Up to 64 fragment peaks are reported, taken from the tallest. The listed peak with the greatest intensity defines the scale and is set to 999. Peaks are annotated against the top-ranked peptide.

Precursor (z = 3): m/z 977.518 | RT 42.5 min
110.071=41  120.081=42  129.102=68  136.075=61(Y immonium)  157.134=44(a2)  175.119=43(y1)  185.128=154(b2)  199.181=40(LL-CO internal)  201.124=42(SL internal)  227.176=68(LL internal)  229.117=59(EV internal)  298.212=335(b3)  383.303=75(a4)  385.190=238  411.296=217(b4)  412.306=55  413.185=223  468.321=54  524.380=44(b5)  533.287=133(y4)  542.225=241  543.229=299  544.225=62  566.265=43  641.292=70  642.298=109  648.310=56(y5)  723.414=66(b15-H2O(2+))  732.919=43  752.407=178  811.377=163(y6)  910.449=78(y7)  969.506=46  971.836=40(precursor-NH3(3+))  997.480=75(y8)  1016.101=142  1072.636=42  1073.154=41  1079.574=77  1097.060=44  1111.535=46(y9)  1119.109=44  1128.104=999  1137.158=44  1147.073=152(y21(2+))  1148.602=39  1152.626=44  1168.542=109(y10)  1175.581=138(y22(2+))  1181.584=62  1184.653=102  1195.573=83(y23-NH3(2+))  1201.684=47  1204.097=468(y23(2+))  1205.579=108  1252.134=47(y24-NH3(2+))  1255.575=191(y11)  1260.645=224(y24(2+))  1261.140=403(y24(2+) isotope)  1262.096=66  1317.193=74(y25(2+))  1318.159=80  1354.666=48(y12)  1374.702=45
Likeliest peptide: IALLLGGPGAEREVSLVSGNSVYDALC(+71.04)R, probability 0.70
Observed mass: 2929.532 Da

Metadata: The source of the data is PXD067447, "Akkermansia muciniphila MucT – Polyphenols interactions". Source organism: Akkermansia muciniphila ATCC BAA-835. Sample details: strain: MucT (ATCC BAA-835); material: cells; medium: basal medium; treatment: vehicle control; time: 12 h. For digestion, trypsin was used. The mass spectrometer used was Orbitrap Exploris 480, with HCD as the fragmentation method.